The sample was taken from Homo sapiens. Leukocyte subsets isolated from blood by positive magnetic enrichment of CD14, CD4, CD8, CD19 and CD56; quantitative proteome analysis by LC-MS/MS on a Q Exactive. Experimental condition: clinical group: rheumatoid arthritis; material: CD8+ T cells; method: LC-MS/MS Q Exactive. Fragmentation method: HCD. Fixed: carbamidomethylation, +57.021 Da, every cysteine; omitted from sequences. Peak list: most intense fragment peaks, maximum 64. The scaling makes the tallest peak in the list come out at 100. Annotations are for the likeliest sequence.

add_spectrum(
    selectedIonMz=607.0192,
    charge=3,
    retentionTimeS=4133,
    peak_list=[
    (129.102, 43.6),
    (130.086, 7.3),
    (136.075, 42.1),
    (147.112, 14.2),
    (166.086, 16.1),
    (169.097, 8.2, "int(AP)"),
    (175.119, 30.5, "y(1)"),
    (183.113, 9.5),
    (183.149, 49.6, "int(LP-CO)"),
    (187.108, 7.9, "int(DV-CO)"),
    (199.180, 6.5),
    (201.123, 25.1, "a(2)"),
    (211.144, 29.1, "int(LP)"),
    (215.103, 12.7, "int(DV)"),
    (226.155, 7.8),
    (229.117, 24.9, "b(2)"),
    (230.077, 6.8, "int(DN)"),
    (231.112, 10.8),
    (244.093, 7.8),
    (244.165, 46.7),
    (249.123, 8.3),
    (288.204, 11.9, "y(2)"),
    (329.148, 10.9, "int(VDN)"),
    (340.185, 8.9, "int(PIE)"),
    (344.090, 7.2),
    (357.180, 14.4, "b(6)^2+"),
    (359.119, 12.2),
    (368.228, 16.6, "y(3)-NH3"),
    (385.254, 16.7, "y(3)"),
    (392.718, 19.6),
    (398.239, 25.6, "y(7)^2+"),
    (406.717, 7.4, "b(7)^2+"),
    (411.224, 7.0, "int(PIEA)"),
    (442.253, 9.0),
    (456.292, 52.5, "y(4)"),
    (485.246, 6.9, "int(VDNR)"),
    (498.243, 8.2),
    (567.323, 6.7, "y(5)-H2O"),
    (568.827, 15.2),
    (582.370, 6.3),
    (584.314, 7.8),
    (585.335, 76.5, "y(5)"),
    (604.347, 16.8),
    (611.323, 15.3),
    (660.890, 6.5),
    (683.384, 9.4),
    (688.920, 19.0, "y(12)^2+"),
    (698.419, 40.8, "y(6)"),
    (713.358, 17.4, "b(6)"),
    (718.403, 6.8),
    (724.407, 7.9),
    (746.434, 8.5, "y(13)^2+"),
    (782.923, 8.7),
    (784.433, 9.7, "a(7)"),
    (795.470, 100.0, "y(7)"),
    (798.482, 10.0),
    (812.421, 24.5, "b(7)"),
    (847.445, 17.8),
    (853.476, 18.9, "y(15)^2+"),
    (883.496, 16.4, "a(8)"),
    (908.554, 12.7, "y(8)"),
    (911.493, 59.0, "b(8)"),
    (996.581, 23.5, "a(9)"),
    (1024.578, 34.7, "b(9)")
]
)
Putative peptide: LDVDNRVVLPIEAPIR
Estimated confidence: 99%
Modified residues: none
Calculated monoisotopic mass: 1818.0363 Da
Backbone bonds with an ion: 14 of 15
Protein: Cytochrome c oxidase subunit 2 (MT-CO2, P00403)
Taxon: Homo sapiens